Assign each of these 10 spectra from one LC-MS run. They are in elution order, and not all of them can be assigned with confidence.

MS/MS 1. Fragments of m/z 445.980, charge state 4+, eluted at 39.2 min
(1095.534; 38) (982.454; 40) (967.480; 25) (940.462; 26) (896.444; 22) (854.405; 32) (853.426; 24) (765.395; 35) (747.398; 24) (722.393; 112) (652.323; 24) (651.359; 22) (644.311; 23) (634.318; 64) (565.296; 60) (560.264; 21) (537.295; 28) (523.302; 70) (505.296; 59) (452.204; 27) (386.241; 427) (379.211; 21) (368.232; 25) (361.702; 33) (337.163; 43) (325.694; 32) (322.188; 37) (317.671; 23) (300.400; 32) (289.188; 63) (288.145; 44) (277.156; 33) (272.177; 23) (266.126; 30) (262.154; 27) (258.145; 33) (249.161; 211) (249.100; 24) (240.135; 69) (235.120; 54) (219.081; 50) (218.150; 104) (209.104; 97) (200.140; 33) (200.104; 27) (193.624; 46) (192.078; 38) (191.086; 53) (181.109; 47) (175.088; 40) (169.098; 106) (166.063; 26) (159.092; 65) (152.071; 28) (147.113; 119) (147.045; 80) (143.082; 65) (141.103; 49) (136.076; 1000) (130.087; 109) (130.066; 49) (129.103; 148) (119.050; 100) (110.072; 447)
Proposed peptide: YLAH[Carbamidomethyl]WLSMAQHPAAK
Confidence: 55%
Other candidates: [Carbamidomethyl]-YLAHWLSMAQHPAAK 10%; YLAHWLSM[Carbamidomethyl]AQHPAAK 5%
Annotation for the leading candidate: immonium H 110.072, y1-H2O 129.103, y1-NH3 130.087, immonium Y 136.076, internal-PA-CO 141.103, internal-AA 143.082, y1 147.113, immonium W 159.092, internal-PA 169.098, internal-SM-CO 191.086, y4++ 193.624, internal-AQ 200.104, y2-H2O 200.140, y2 218.150, internal-SM 219.081, internal-HP 235.120, internal-PAA 240.135, a2 249.161, y5++ 262.154, internal-AH[Carbamidomethyl] 266.126, b2 277.156, y3 289.188, y6-NH3++ 317.671, internal-AQH 337.163, y7++ 361.702, y4-H2O 368.232, internal-LAH[Carbamidomethyl] 379.211, y4 386.241, internal-AH[Carbamidomethyl]W 452.204, y5 523.302, y6 651.359, y7 722.393, y9 940.462

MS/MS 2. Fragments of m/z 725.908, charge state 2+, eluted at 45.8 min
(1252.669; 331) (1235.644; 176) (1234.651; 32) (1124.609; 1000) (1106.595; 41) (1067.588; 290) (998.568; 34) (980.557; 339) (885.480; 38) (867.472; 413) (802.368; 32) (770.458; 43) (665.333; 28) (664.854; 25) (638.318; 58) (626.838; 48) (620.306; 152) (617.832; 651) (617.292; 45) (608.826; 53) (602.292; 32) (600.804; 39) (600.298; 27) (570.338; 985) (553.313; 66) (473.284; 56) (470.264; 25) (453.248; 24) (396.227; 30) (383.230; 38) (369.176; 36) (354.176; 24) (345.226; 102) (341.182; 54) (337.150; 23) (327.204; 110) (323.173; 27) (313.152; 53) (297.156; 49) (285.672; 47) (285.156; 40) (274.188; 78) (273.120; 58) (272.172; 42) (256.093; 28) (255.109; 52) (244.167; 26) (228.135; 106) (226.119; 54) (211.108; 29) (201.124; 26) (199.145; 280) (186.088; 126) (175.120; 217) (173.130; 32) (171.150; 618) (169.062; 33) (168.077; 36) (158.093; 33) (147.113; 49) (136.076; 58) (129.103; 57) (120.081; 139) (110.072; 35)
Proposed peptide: no confident match

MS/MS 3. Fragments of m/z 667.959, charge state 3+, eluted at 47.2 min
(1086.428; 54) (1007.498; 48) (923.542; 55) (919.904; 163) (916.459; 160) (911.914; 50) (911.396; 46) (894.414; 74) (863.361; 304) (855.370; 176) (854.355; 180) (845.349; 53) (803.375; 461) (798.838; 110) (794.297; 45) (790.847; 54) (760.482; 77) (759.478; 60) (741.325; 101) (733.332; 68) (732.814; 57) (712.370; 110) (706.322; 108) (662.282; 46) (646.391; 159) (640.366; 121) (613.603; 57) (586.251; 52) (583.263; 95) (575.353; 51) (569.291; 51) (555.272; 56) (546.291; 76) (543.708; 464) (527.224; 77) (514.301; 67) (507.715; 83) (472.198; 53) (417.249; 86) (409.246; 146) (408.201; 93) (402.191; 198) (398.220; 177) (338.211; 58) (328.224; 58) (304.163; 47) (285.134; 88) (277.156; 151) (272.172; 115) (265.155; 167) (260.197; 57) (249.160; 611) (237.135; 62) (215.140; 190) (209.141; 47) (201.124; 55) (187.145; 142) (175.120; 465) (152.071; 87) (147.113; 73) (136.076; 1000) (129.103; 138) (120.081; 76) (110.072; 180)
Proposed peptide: YLEDQVNADLPC[Carbamidomethyl]EIER with a calcium ion in place of two protons (+37.947 Da); the site is not settled
Confidence: 90%
Annotation: immonium Y 136.076, y1 175.120, a2 249.160, b2 277.156, y2 304.163, y6++ 402.191, y3 417.249, y4 546.291, y15+++ 613.603, parent-NH3+++ 662.282, y5 706.322, y12-NH3++ 732.814, y12++ 741.325, y13++ 798.838, y6 803.375, y14-H2O++ 854.355, y14++ 863.361, y15-NH3++ 911.396, y7 916.459, y15++ 919.904

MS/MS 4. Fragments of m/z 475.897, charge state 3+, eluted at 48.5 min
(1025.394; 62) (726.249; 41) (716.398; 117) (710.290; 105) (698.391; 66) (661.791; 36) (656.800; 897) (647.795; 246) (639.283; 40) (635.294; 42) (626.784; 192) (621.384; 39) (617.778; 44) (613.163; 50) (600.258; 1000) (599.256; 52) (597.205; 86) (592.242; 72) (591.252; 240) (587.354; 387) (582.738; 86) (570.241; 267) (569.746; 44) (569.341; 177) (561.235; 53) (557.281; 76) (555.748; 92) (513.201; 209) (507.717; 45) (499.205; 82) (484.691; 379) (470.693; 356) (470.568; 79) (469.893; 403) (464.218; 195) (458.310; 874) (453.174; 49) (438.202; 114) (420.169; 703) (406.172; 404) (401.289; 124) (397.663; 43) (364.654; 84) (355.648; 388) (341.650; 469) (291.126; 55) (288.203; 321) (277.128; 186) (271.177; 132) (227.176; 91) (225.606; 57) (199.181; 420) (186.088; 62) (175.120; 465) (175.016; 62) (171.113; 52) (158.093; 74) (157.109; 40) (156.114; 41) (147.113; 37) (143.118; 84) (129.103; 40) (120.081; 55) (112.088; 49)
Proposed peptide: LLGQMEEEGILR plus a calcium ion in place of two protons (+37.947 Da), site not determined
Confidence: 90%
Annotation: immonium R-NH3 112.088, internal-LG-CO 143.118, y1-H2O 157.109, y1-NH3 158.093, internal-LG 171.113, y1 175.120, internal-GQ 186.088, a2 199.181, b2 227.176, y2-NH3 271.177, y2 288.203, y3 401.289, y11+++ 438.202, y4 458.310, parent-H2O+++ 469.893, y8-NH3++ 499.205, y8++ 507.717, y5-H2O 569.341, y5 587.354, y10-H2O++ 591.252, y10++ 600.258, y11-H2O++ 647.795, y11++ 656.800, y6-H2O 698.391, b6 710.290, y6 716.398, b9 1025.394

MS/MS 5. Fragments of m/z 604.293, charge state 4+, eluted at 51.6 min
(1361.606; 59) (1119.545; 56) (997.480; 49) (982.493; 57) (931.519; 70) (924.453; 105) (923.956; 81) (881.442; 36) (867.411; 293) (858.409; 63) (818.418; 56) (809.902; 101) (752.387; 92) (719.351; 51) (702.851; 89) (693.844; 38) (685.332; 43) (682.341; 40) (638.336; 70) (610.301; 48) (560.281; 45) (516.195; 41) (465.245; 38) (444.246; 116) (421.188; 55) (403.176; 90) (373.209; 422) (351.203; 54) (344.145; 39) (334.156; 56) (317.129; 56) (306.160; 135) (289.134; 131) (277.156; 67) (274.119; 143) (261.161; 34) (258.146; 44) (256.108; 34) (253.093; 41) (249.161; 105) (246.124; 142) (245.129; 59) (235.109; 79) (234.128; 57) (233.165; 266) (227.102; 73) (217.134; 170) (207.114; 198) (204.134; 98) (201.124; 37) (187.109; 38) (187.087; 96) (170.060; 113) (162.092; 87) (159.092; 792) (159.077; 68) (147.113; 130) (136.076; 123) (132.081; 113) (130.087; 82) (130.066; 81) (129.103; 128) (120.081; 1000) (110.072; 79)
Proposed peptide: FSWFIDDVE[Carbamidomethyl]VHTAQTHAPEK
Confidence: 60%
Other candidates: FSWFIDDVEVH[Carbamidomethyl]TAQTHAPEK 5%
Annotation for the leading candidate: immonium H 110.072, immonium F 120.081, y1-H2O 129.103, y2-NH3++ 130.066, y1-NH3 130.087, y1 147.113, immonium W 159.092, y3++ 187.109, a2 207.114, internal-PE 227.102, internal-FI-CO 233.165, b2 235.109, internal-SW-CO 246.124, internal-SW-H2O 256.108, y2-H2O 258.146, internal-FI 261.161, internal-SW 274.119, internal-WF-CO 306.160, internal-WF 334.156, internal-IDD 344.145, y3 373.209, b3-H2O 403.176, b3 421.188, y4 444.246, internal-DDVE[Carbamidomethyl] 516.195, y10++ 560.281, y6 682.341, y12-H2O++ 693.844, y12++ 702.851, y13++ 752.387, y14++ 809.902, y15-H2O++ 858.409, y15++ 867.411, y8 881.442, y16++ 923.956, y16++ isotope 924.453, y9 982.493, y17++ 997.480, y10 1119.545

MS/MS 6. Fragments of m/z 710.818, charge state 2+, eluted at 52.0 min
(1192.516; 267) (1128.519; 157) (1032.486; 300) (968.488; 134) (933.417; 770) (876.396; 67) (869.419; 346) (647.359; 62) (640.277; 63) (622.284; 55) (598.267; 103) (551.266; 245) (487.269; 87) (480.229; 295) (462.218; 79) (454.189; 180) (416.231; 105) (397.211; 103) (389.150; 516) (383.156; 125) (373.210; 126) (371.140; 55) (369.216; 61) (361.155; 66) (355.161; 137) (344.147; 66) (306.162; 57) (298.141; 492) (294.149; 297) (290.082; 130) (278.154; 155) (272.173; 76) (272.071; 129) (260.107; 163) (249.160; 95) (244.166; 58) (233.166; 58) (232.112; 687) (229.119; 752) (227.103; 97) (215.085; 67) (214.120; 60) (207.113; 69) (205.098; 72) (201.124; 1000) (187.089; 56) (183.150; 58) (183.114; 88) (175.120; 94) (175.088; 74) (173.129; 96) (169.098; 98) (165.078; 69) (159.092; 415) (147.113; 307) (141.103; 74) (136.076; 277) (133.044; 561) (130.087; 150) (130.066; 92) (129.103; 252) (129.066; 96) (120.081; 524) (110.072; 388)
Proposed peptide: VEC[Carbamidomethyl]VGDD[Dehydrated]IAWM[Oxidation]K
Confidence: 35%
Other candidates: VEC[Carbamidomethyl]VGD[Dehydrated]DIAWM[Oxidation]K 35%; VEC[Carbamidomethyl]VGD[Dehydrated]DIAW[Oxidation]MK 20%
Annotation for the leading candidate: y1-H2O 129.103, y1-NH3 130.087, immonium C(cam) 133.044, y1 147.113, immonium W 159.092, a2 201.124, b2 229.119, internal-C[Carbamidomethyl]V-CO 232.112, internal-C[Carbamidomethyl]V 260.107, internal-EC[Carbamidomethyl]-H2O 272.071, internal-EC[Carbamidomethyl] 290.082, y2 294.149, a3 361.155, b3-H2O 371.140, internal-GDD[Dehydrated]I 383.156, b3 389.150, y3-CH4SO 416.231, y3-H2O 462.218, y3 480.229, y4-CH4SO 487.269, y4 551.266, y8-CH4SO 869.419, y7 876.396, y8 933.417, y9-CH4SO 968.488, y9 1032.486, y10-CH4SO 1128.519, y10 1192.516

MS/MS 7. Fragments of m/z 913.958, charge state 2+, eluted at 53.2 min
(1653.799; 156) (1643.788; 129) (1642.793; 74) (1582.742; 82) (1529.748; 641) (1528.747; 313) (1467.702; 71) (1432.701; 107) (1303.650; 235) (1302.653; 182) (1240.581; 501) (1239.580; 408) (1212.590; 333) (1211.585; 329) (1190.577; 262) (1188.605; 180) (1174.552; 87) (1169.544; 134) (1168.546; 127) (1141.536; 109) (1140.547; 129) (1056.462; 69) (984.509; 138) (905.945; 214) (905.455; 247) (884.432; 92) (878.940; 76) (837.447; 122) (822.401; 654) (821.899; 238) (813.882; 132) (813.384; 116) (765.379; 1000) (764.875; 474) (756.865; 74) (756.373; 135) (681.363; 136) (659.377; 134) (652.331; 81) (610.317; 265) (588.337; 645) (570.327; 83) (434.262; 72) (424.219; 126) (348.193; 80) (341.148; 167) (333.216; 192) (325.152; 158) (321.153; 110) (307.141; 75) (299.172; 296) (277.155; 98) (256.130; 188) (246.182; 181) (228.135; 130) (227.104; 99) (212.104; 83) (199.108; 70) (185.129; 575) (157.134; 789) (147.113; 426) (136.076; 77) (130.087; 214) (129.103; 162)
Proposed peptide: unassigned

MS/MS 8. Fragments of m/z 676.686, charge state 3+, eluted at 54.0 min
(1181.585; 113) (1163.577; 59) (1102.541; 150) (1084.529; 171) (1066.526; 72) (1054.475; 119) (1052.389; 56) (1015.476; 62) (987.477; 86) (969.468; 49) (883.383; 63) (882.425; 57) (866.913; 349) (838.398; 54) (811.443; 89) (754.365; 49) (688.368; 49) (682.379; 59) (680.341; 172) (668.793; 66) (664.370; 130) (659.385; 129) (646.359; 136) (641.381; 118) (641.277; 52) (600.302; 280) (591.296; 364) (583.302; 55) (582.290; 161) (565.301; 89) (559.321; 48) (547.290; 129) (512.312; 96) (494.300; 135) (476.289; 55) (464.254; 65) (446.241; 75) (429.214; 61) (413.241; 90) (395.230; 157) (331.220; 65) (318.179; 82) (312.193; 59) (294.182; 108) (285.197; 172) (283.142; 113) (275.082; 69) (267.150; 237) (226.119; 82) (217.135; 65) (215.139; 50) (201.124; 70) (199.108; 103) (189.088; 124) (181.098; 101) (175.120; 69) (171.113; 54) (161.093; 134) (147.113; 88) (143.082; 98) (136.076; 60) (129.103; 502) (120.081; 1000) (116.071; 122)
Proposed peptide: STPT[Dehydrated]LTVFPPSTEELQGNK
Confidence: 65%
Other candidates: STPTLT[Dehydrated]VFPPSTEELQGNK 5%
Annotation for the leading candidate: immonium F 120.081, y1-H2O 129.103, y1 147.113, a2 161.093, internal-TP-CO 171.113, internal-PT[Dehydrated] 181.098, b2 189.088, internal-TP 199.108, internal-TV 201.124, internal-LT 215.139, internal-PT[Dehydrated]L 294.182, y3 318.179, internal-TPT[Dehydrated]L 395.230, y4-NH3 429.214, y4 446.241, b5-H2O 464.254, internal-PT[Dehydrated]LTV 494.300, y5 559.321, b6-H2O 565.301, y11-H2O++ 591.296, y11++ 600.302, internal-PPSTEE 641.277, b7-H2O 664.370, b7 682.379, y6 688.368, b8-H2O 811.443, y9-H2O 987.477, y10-H2O 1084.529, y10 1102.541, y11-H2O 1181.585

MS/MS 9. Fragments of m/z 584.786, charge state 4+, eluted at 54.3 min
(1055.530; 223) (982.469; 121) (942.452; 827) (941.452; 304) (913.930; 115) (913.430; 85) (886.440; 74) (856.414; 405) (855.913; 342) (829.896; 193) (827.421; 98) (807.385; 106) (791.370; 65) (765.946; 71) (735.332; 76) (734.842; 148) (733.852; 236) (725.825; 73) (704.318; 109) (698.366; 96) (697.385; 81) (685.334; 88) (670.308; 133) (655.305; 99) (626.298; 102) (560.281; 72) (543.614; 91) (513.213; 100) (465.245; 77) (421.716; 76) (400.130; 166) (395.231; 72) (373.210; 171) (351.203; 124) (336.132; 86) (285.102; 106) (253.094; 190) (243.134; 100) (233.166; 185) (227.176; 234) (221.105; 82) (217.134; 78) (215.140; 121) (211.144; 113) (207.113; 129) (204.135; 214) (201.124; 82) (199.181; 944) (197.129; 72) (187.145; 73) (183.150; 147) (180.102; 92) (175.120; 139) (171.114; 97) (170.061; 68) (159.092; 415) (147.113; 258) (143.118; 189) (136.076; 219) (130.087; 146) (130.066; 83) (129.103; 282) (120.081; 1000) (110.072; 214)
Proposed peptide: IIM[Oxidation]HDPFAM[Dioxidation]RPFFGYNFGK
Confidence: 60%
Other candidates: IIMH[Oxidation]DPFAM[Dioxidation]RPFFGYNFGK 20%
Annotation for the leading candidate: immonium H 110.072, immonium F 120.081, y1-H2O 129.103, y1-NH3 130.087, immonium Y 136.076, y1 147.113, a2 199.181, y2 204.135, b2 227.176, internal-HD 253.094, internal-M[Oxidation]H 285.102, y3 351.203, internal-M[Oxidation]HD 400.130, y4 465.245, internal-IM[Oxidation]HD 513.213, b5 626.298, y6 685.334, y12++ 733.852, y13++ 807.385, y14++ 855.913, y14++ isotope 856.414, y15++ 913.430, y15++ isotope 913.930, b8 941.452

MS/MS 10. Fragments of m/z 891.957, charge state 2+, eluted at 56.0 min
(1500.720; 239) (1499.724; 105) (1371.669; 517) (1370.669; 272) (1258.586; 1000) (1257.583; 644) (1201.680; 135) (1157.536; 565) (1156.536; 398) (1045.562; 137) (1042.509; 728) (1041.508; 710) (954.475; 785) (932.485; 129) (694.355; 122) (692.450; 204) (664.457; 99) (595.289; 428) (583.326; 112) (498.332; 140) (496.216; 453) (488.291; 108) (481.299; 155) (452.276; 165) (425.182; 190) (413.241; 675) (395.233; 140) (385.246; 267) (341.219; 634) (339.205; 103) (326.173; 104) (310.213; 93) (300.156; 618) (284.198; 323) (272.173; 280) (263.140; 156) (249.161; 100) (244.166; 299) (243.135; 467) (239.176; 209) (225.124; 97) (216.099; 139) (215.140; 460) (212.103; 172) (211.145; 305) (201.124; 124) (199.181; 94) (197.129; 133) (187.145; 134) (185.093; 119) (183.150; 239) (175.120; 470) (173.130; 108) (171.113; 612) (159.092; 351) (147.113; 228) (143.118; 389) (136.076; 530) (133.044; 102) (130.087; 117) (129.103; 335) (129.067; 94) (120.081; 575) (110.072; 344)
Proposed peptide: IGIELTDSPYVVASM[Dioxidation]R
Confidence: 85%
Mods: dioxidation on M15
Formula: C77H127N19O27S
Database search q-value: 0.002
Residues whose order the peaks leave open: I1-G2, P9-Y10, S14-M15
Annotation: immonium Y 136.076, a2 143.118, b2 171.113, y1 175.120, b3 284.198, internal-GIE 300.156, a4 385.246, b4-H2O 395.233, b4 413.241, y3 425.182, y4 496.216, y5 595.289, y6 694.355, y8 954.475, y9 1041.508, y9 isotope 1042.509, y10 1156.536, y10 isotope 1157.536, y11 1257.583, y12 1370.669, y13 1499.724

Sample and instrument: Taxon: Homo sapiens. Enzyme used for proteolysis: trypsin. Instrument: Q Exactive; fragmentation: HCD.